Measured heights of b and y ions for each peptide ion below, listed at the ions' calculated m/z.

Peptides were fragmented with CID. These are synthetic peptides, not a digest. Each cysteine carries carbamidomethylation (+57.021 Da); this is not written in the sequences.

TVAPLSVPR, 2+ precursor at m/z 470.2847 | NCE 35
175.119 1 y1
201.123 49 b2
229.640 1 y4²⁺
272.160 50 b3
272.172 50 y2
286.182 1 y5²⁺
334.708 74 y6²⁺
369.213 2 b4
370.227 100 y7²⁺
371.240 32 y3
419.761 1 y8²⁺
458.272 8 y4
482.297 2 b5
569.329 3 b6
571.356 4 y5
668.398 95 b7
668.409 95 y6
739.446 94 y7
765.451 1 b8
838.515 1 y8

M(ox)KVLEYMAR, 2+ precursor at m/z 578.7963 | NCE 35
175.119 2 y1
246.156 2 y2
270.634 1 y4²⁺
276.138 20 b2
309.170 1 b5²⁺
335.155 1 y5²⁺
375.206 38 b3
377.197 5 y3
456.222 1 b7²⁺
488.290 11 b4
505.279 4 y8²⁺
540.260 28 y4
617.333 9 b5
669.302 27 y5
780.396 2 b6
782.387 100 y6
881.455 68 y7
911.437 4 b7
982.474 3 b8
1009.550 3 y8

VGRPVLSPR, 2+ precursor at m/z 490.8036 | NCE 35
157.097 2 b2
175.119 5 y1
255.163 13 b5²⁺
272.172 5 y2
286.182 1 y5²⁺
313.198 39 b3
334.708 5 y6²⁺
355.221 1 b7²⁺
359.204 6 y3
403.748 1 b8²⁺
410.251 1 b4
412.759 3 y7²⁺
441.269 2 y8²⁺
472.288 11 y4
509.319 4 b5
571.356 5 y5
622.404 10 b6
668.409 100 y6
709.436 21 b7
806.488 3 b8
824.510 6 y7

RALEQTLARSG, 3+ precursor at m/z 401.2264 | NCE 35
163.071 1 y2
171.118 1 b3²⁺
228.146 2 b2
252.150 3 y5²⁺
299.669 4 b5²⁺
302.674 2 y6²⁺
319.172 2 y3
341.230 7 b3
350.193 10 b6²⁺
390.210 100 y4
406.735 4 b7²⁺
431.225 1 y8²⁺
442.253 1 b8²⁺
470.272 2 b4
503.294 5 y5
520.304 2 b9²⁺
523.285 1 y10²⁺
563.820 4 b10²⁺
598.331 2 b5
604.341 2 y6
699.378 3 b6
732.400 1 y7

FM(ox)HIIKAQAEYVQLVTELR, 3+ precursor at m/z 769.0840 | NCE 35
273.131 1 b4²⁺
288.203 15 y2
295.111 5 b2
309.184 1 y5²⁺
417.246 15 y3
429.239 4 b7²⁺
429.756 4 y7²⁺
432.170 4 b3
479.290 2 y8²⁺
493.268 4 b8²⁺
518.293 58 y4
528.787 9 b9²⁺
545.254 15 b4
560.822 5 y9²⁺
593.308 21 b10²⁺
617.362 79 y5
625.343 3 y10²⁺
658.338 24 b5
660.862 8 y11²⁺
674.840 67 b11²⁺
724.374 91 b12²⁺
724.891 91 y12²⁺
730.446 70 y6
760.409 22 y13²⁺
786.433 3 b6
788.403 45 b13²⁺
824.457 8 y14²⁺
844.945 100 b14²⁺
857.470 5 b7
858.504 76 y7
880.999 20 y15²⁺
894.479 77 b15²⁺
937.541 17 y16²⁺
945.003 31 b16²⁺
957.573 34 y8
985.529 8 b8
1056.566 6 b9
1066.066 10 b18²⁺
1079.588 2 y18²⁺
1120.636 20 y9
1185.609 7 b10
1249.679 6 y10
1320.716 5 y11
1348.672 5 b11
1447.740 5 b12
1448.774 5 y12
1519.812 1 y13
1575.799 1 b13

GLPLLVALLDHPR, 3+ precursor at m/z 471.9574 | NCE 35
171.113 6 b2
175.119 1 y1
205.119 1 y3²⁺
262.632 1 y4²⁺
268.166 1 b3
272.172 1 y2
319.174 1 y5²⁺
375.716 1 y6²⁺
381.250 1 b4
409.231 1 y3
411.235 1 y7²⁺
460.769 1 y8²⁺
494.334 1 b5
517.311 1 y9²⁺
524.258 1 y4
573.853 2 y10²⁺
593.402 1 b6
620.377 1 b12²⁺
622.380 100 y11²⁺
637.342 1 y5
664.439 1 b7
777.523 1 b8
890.607 1 b9
920.531 1 y8
1005.634 1 b10